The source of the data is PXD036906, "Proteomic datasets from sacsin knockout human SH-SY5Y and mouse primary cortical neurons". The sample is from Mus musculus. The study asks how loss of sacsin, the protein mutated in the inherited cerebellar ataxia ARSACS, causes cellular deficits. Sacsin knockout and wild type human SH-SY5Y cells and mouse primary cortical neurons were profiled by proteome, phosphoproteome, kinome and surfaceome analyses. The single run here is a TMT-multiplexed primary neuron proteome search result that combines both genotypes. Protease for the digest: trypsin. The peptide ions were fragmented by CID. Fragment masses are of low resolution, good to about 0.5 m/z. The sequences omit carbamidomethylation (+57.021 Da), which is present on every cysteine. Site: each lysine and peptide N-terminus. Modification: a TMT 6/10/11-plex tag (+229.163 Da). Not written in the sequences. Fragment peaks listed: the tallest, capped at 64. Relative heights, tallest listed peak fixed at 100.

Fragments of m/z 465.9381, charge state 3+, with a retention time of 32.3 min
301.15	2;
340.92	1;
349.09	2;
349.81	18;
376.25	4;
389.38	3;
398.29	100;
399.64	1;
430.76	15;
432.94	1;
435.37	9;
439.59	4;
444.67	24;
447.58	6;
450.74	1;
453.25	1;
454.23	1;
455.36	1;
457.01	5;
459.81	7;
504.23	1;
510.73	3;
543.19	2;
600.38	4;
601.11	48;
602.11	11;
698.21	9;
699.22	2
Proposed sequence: GGEQPPPGAK
Probability correct: 0.99
Modifications: only the fixed ones | Precursor error: +0.1 ppm | Residues the ladder does not order: G1-A9
Fragment matches: [(349.81, "y5++ or b5++"), (376.25, "y1+"), (398.29, "y6++ or b6++"), (459.81, "precursor-H2O+++"), (510.73, "b9++"), (601.11, "y4+ or b4+"), (698.21, "b5+ or y5+")]